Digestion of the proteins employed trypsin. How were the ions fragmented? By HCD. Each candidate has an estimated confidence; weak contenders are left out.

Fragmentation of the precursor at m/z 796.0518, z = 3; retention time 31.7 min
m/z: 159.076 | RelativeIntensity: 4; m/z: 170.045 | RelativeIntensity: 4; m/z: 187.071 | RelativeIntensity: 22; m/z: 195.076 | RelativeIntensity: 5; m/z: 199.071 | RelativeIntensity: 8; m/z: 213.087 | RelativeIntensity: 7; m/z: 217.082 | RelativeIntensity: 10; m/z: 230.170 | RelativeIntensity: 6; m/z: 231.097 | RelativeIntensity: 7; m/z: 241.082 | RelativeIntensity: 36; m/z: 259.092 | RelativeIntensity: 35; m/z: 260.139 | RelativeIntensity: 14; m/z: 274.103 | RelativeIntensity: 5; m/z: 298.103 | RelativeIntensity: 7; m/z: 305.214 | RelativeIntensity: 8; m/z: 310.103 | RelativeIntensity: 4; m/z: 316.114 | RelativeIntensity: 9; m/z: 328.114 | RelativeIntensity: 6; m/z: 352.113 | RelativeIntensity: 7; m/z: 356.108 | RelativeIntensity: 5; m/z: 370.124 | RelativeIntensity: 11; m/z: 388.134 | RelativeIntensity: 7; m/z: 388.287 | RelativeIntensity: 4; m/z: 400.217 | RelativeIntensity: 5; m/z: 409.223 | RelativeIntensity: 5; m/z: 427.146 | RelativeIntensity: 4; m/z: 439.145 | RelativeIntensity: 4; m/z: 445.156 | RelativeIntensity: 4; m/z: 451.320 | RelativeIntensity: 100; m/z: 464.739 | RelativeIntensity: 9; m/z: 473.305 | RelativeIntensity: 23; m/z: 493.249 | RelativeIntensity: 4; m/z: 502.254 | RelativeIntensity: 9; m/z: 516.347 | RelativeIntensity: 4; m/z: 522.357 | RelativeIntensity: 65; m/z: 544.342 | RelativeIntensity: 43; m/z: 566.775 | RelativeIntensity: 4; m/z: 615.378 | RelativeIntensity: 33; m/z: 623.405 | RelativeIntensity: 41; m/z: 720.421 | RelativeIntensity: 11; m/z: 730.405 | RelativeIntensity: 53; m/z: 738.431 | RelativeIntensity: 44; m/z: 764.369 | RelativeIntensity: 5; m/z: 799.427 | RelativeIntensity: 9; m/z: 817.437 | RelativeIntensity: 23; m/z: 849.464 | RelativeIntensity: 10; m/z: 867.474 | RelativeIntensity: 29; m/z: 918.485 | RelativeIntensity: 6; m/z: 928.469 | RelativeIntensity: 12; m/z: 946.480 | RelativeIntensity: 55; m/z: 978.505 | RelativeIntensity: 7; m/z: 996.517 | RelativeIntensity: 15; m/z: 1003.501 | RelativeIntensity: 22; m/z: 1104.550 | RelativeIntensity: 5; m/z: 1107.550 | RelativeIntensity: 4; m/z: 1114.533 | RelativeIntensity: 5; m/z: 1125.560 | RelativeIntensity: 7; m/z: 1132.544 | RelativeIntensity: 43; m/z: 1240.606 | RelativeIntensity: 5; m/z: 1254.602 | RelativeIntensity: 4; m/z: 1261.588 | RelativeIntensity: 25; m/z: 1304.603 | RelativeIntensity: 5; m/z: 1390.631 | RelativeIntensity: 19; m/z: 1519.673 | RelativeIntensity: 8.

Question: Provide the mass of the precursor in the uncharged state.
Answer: Neutral mass = 3 × (m/z − 1.00728) = 2385.134 Da.

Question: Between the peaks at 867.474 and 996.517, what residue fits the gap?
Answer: Gap of 129.043 observed, consistent with residue mass 129.043 for glutamate (E).

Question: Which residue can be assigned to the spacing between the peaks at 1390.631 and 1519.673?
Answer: The match is glutamate (E): gap 129.042, residue mass 129.043.

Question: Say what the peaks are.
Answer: 451.320 = y1, 522.357 = y2, 623.405 = y3, 738.431 = y4, 867.474 = y5, 996.517 = y6, 1125.560 = y7, 1254.602 = y8, 473.305 = b2, 544.342 = b3, 615.378 = b4, 730.405 = b5, 817.437 = b6, 946.480 = b7, 1003.501 = b8, 1132.544 = b9, 1261.588 = b10, 1390.631 = b11, 1519.673 = b12, 720.421 = y4-18, 849.464 = y5-18, 978.505 = y6-18, 1107.550 = y7-18, 799.427 = b6-18, 928.469 = b7-18, 1114.533 = b9-18, 516.347 = a3, 918.485 = a7, 1104.550 = a9, 159.076 = int(AD-28), 187.071 = int(AD), 199.071 = int(SE-18), 217.082 = int(SE), 231.097 = int(EE-28), 241.082 = int(EE-18), 259.092 = int(EE), 274.103 = int(ADS), 298.103 = int(EGE-18), 316.114 = int(EGE), 370.124 = int(EEE-18), 388.134 = int(EEE), 445.156 = int(EGEE), 305.214 = tag ion

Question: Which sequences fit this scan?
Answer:
  [TMTpro]-PAAADSEGEEEEEDTAK[TMTpro] - 99%

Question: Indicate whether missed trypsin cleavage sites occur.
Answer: Count: 0.